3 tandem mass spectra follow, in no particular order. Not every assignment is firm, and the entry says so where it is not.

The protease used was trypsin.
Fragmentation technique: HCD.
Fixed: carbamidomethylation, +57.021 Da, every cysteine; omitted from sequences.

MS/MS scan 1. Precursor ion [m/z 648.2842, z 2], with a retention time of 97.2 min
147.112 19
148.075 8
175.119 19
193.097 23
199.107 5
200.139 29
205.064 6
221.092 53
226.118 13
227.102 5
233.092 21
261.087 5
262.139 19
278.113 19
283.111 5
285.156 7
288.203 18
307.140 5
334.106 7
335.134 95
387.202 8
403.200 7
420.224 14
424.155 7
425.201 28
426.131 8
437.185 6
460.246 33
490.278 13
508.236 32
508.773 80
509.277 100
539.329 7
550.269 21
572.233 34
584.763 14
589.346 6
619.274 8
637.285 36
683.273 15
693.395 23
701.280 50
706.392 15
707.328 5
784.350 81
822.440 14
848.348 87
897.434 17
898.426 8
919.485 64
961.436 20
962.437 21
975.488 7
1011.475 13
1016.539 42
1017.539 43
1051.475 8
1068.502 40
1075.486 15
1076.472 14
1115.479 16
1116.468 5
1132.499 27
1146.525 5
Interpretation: YGNLFEM[Oxidation]YDK, high, 99%
Bond coverage: 9 of 9 | Observed mass: 1294.554 Da | Order not fixed by the main ion series: none
Ions assigned:
147.112 19 y1
148.075 8 unassigned
175.119 19 unassigned
193.097 23 a2
199.107 5 unassigned
200.139 29 unassigned
205.064 6 unassigned
221.092 53 b2
226.118 13 unassigned
227.102 5 unassigned
233.092 21 unassigned
261.087 5 unassigned
262.139 19 y2
278.113 19 unassigned
283.111 5 unassigned
285.156 7 int(GNL)
288.203 18 unassigned
307.140 5 a3
334.106 7 unassigned
335.134 95 b3
387.202 8 unassigned
403.200 7 unassigned
420.224 14 unassigned
424.155 7 int(FEM[Oxidation])
425.201 28 y3
426.131 8 int(M[Oxidation]YD)
437.185 6 unassigned
460.246 33 unassigned
490.278 13 unassigned
508.236 32 y4-CH4SO
508.773 80 unassigned
509.277 100 unassigned
539.329 7 unassigned
550.269 21 unassigned
572.233 34 y4
584.763 14 unassigned
589.346 6 unassigned
619.274 8 unassigned
637.285 36 y5-CH4SO
683.273 15 y5-H2O
693.395 23 unassigned
701.280 50 y5
706.392 15 unassigned
707.328 5 unassigned
784.350 81 y6-CH4SO
822.440 14 unassigned
848.348 87 y6
897.434 17 y7-CH4SO
898.426 8 unassigned
919.485 64 unassigned
961.436 20 y7
962.437 21 y7 M+1
975.488 7 unassigned
1011.475 13 y8-CH4SO
1016.539 42 unassigned
1017.539 43 unassigned
1051.475 8 unassigned
1068.502 40 y9-CH4SO
1075.486 15 y8
1076.472 14 unassigned
1115.479 16 y9-NH3
1116.468 5 unassigned
1132.499 27 y9
1146.525 5 unassigned

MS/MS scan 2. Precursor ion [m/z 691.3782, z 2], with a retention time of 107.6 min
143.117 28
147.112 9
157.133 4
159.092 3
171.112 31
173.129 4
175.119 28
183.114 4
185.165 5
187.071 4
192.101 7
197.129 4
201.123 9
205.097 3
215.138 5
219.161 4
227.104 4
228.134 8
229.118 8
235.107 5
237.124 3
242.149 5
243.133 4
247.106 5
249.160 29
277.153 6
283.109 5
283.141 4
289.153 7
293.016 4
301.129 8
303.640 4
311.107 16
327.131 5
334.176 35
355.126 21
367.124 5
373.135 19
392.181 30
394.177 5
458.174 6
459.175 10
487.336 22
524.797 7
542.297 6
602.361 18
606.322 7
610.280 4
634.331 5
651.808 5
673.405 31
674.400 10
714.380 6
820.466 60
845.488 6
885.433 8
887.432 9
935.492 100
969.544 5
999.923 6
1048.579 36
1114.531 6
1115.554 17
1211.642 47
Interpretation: AVYLDFADAIKR, high, 99%
Bond coverage: 8 of 11 | Observed mass: 1380.742 Da | Order not fixed by the main ion series: A1-V2, A9-K11
Ions assigned:
143.117 28 a2
147.112 9 unassigned
157.133 4 unassigned
159.092 3 unassigned
171.112 31 b2
173.129 4 unassigned
175.119 28 y1
183.114 4 unassigned
185.165 5 unassigned
187.071 4 int(AD)
192.101 7 unassigned
197.129 4 unassigned
201.123 9 int(LD-CO)
205.097 3 unassigned
215.138 5 unassigned
219.161 4 unassigned
227.104 4 unassigned
228.134 8 unassigned
229.118 8 int(LD)
235.107 5 unassigned
237.124 3 unassigned
242.149 5 unassigned
243.133 4 unassigned
247.106 5 unassigned
249.160 29 int(YL-CO)
277.153 6 int(YL)
283.109 5 unassigned
283.141 4 unassigned
289.153 7 unassigned
293.016 4 unassigned
301.129 8 unassigned
303.640 4 unassigned
311.107 16 unassigned
327.131 5 unassigned
334.176 35 b3
355.126 21 unassigned
367.124 5 unassigned
373.135 19 unassigned
392.181 30 int(YLD)
394.177 5 unassigned
458.174 6 unassigned
459.175 10 unassigned
487.336 22 y4
524.797 7 y9(2+)
542.297 6 unassigned
602.361 18 y5
606.322 7 y10(2+)
610.280 4 unassigned
634.331 5 unassigned
651.808 5 unassigned
673.405 31 y6
674.400 10 unassigned
714.380 6 unassigned
820.466 60 y7
845.488 6 unassigned
885.433 8 unassigned
887.432 9 unassigned
935.492 100 y8
969.544 5 unassigned
999.923 6 unassigned
1048.579 36 y9
1114.531 6 unassigned
1115.554 17 unassigned
1211.642 47 y10

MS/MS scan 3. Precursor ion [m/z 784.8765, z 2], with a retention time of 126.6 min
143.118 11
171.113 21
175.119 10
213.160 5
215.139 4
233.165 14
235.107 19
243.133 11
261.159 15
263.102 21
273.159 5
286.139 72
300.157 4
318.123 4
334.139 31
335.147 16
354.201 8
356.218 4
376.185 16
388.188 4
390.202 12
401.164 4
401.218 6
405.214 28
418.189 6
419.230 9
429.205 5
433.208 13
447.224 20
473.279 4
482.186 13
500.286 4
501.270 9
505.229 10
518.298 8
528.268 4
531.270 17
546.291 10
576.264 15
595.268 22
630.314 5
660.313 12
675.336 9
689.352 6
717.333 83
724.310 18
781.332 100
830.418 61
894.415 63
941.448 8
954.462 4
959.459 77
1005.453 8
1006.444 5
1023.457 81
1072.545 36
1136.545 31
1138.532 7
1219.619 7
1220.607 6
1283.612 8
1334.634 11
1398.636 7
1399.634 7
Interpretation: VADFLELGELM[Oxidation]CR, low, 50%; else VADFIELGELM[Oxidation]CR, low, 50%
I/L variants: identical fragment masses.
Observed mass: 1567.738 Da
Ions assigned for the leading candidate:
143.118 11 a2
171.113 21 b2
175.119 10 y1
213.160 5 unassigned
215.139 4 int(LE-CO)
233.165 14 int(FL-CO)
235.107 19 int(DF-CO)
243.133 11 int(LE)
261.159 15 int(FL)
263.102 21 int(DF)
273.159 5 unassigned
286.139 72 b3
300.157 4 int(ELG)
318.123 4 y2-NH3
334.139 31 int(ADF)
335.147 16 y2
354.201 8 unassigned
356.218 4 int(LEL)
376.185 16 int(DFL)
388.188 4 unassigned
390.202 12 int(FLE)
401.164 4 unassigned
401.218 6 unassigned
405.214 28 a4
418.189 6 y3-CH4SO
419.230 9 unassigned
429.205 5 unassigned
433.208 13 b4
447.224 20 int(ADFL)
473.279 4 unassigned
482.186 13 y3
500.286 4 unassigned
501.270 9 unassigned
505.229 10 int(DFLE)
518.298 8 a5
528.268 4 unassigned
531.270 17 y4-CH4SO
546.291 10 b5
576.264 15 unassigned
595.268 22 y4
630.314 5 unassigned
660.313 12 y5-CH4SO
675.336 9 b6
689.352 6 unassigned
717.333 83 y6-CH4SO
724.310 18 y5
781.332 100 y6
830.418 61 y7-CH4SO
894.415 63 y7
941.448 8 unassigned
954.462 4 unassigned
959.459 77 y8-CH4SO
1005.453 8 y8-H2O
1006.444 5 unassigned
1023.457 81 y8
1072.545 36 y9-CH4SO
1136.545 31 y9
1138.532 7 unassigned
1219.619 7 y10-CH4SO
1220.607 6 unassigned
1283.612 8 y10
1334.634 11 y11-CH4SO
1398.636 7 y11
1399.634 7 y11 M+1